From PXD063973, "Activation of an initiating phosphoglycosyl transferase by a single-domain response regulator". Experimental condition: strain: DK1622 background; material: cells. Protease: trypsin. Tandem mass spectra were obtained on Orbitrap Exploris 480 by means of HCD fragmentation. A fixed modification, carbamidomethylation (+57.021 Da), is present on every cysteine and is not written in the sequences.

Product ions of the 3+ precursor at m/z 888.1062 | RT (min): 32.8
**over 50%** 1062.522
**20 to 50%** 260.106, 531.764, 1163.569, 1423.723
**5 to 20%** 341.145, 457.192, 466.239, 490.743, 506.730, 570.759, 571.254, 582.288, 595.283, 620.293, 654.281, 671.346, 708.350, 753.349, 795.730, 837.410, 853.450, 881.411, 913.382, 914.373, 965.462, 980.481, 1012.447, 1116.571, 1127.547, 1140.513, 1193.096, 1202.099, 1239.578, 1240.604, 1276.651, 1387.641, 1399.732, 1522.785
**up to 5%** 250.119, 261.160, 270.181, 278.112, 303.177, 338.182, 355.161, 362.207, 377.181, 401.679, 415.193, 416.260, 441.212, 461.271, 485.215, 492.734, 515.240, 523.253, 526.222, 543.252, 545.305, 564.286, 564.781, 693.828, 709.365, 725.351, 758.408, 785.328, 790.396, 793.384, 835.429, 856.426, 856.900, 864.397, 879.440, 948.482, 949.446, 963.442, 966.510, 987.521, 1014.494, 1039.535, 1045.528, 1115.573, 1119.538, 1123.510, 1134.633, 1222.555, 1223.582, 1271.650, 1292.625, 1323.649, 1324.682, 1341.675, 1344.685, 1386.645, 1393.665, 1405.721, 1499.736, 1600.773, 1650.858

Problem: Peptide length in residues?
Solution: 23 residues.

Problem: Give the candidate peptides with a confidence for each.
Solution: MQPGADGQQVQVFLTPQELEQYR, probability 99%

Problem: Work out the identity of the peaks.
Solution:
- b2, 260.106
- internal-FL, 261.160
- y2, 338.182
- internal-PGAD, 341.145
- internal-PQE, 355.161
- internal-FLT, 362.207
- y3, 466.239
- b5, 485.215
- y8-17^2+, 523.253
- internal-PGADGQ, 526.222
- y8^2+, 531.764
- y9^2+, 582.288
- y4, 595.283
- internal-PQELEQ, 725.351
- b8, 785.328
- y6, 837.410
- b9, 913.382
- y7, 965.462
- b10, 1012.447
- y8, 1062.522
- b11, 1140.513
- y9, 1163.569
- y21-18^2+, 1193.096
- y21^2+, 1202.099
- b12-17, 1222.555
- b12, 1239.578
- y10, 1276.651
- b13, 1386.645
- b13 isotope, 1387.641
- y11-18, 1405.721
- y11, 1423.723
- b14, 1499.736
- y12, 1522.785
- b15, 1600.773
- y13, 1650.858

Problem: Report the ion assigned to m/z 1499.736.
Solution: m/z 1499.736 is b14: the first 14 residues (MQPGADGQQVQVFL), charge 1+.

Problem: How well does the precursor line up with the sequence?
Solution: Compared with the calculated m/z (888.1025), the error amounts to +4.2 ppm.

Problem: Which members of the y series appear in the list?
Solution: y2, y3, y4, y6, y7, y8, y9, y10, y11, y12, y13 and y21.

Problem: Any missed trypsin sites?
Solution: None present.